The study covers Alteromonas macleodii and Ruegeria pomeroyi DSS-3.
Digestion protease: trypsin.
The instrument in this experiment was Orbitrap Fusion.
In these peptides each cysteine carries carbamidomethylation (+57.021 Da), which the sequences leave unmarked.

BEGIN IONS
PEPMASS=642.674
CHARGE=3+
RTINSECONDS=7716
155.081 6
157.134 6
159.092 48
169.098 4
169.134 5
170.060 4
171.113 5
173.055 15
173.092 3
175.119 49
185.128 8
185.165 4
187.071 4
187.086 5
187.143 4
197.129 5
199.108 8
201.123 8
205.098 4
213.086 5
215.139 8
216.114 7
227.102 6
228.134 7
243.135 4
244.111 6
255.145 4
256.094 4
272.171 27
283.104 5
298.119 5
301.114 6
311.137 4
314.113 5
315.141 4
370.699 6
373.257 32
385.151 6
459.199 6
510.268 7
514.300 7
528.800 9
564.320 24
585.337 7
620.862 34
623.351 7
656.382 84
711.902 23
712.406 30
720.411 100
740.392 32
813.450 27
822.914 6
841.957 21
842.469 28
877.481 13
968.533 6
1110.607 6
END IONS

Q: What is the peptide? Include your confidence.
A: GDAGWQALAAMLRPDVVR
Certainty: very strong

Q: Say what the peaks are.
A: 157.134 -> int. AL-CO | 159.092 -> immonium W | 173.055 -> b2 | 175.119 -> y1 | 185.128 -> int. AL | 187.071 -> int. DA | 213.086 -> int. PD | 283.104 -> b4-H2O | 301.114 -> b4 | 373.257 -> y3 | 528.800 -> y9²⁺ | 564.320 -> y10²⁺ | 585.337 -> y5 | 620.862 -> y11²⁺ | 656.382 -> y12²⁺ | 711.902 -> y13-NH3²⁺ | 712.406 -> y13-NH3²⁺ 13C | 720.411 -> y13²⁺ | 813.450 -> y14²⁺ | 841.957 -> y15²⁺ | 877.481 -> y16²⁺ | 968.533 -> y8-NH3 | 1110.607 -> y10-NH3